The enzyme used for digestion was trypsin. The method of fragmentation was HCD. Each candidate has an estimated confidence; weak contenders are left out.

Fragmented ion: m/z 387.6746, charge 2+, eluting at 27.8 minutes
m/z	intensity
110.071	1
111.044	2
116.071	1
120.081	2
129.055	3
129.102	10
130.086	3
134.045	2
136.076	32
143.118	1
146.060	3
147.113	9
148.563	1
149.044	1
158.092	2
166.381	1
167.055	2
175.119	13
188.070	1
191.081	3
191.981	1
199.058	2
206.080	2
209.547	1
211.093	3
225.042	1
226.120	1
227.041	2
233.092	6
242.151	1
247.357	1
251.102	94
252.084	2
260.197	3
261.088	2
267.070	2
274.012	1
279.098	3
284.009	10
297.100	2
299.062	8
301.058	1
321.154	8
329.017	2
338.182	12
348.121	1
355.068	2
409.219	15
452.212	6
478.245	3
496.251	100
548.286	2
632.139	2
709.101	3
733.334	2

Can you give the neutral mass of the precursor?
A neutral mass of 773.335 Da follows from (m/z − 1.00728) × 2.

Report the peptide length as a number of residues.
6 residues in total.

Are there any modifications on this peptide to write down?
No, nothing to report.

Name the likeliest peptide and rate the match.
DYSAYR
Match probability: 0.90

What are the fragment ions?
- y(1) +R, 175.119
- y(2) +Y, 338.182
- y(3) +A, 409.219
- y(4) +S, 496.251
- b(2) +DY, 279.098
- y(1)-NH3, 158.092
- y(2)-NH3, 321.154
- y(4)-H2O, 478.245
- b(2)-H2O, 261.088
- b(3)-H2O, 348.121
- a(2), 251.102
- imm. Y, 136.076

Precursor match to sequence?
Theoretical m/z = 387.6745, thus error = +0.3 ppm.